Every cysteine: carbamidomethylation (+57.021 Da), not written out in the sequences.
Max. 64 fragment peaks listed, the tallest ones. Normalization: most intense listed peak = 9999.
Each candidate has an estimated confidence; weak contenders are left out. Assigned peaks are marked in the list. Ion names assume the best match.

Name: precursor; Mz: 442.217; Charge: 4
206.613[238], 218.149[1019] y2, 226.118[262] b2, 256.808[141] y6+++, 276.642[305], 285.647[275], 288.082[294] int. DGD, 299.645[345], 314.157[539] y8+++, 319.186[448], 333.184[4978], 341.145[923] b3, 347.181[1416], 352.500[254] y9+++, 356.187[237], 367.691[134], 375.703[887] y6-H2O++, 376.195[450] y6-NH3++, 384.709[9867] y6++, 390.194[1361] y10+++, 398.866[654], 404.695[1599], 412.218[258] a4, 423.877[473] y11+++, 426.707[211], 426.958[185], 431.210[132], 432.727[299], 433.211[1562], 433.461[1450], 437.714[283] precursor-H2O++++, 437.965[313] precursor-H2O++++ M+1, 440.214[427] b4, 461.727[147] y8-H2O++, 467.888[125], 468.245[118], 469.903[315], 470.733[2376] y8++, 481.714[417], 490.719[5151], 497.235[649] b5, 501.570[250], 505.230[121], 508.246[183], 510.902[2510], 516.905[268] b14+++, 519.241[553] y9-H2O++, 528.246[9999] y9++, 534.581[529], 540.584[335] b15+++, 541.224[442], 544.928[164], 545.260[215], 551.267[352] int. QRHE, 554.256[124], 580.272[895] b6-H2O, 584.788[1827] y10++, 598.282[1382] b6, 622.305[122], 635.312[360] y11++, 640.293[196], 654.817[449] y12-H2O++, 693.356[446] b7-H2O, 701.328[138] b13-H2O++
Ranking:
1. PQDVGTLDGDQRHEAK - near certain
Modified residues: none; Calculated mass: 1764.8391 Da; Intensity explained: 60%; Backbone bonds with an ion: 10 of 15; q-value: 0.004; Protein match: Opioid growth factor receptor (Ogfr, Q99PG2); Taxon: Mus musculus; Neutral mass: 1764.839 Da; Stretches of unproven order: P1-Q2, G9-D10, Q11-E14

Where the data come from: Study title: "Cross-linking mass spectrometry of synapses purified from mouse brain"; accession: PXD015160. Sample species: Mus musculus. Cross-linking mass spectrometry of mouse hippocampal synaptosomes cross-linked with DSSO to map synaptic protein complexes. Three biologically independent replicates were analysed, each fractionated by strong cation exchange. The sample: material: hippocampal synaptosomes; treatment: DSSO cross-linking. The protein sample was treated with trypsin for digestion. Fragmentation by CID; spectra measured on LTQ Orbitrap.